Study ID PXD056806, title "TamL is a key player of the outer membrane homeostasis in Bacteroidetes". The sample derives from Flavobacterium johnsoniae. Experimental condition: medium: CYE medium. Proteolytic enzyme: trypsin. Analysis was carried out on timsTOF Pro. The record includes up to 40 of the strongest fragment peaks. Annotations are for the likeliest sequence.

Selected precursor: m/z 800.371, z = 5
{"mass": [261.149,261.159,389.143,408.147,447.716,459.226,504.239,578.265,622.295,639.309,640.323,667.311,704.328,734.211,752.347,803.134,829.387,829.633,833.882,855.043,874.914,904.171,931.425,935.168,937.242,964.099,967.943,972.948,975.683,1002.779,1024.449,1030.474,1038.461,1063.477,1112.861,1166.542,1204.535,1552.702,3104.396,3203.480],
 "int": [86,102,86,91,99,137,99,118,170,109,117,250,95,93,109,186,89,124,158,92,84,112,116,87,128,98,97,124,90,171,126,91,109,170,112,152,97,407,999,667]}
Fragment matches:
964.099  y24+++
3104.396  y26 +VD
1552.702  y26++
3203.480  y27 +V
261.159  b2 +LF
504.239  b4 +EN
667.311  b5 +Y
Proposed sequence: LFENYQVVDLNTETKENETHC[Carbamidomethyl]TGAFFYDKNENK
Confidence: 0.60
Runners-up: another sequence or form, probability 0.40
Precursor neutral mass: 3996.819 Da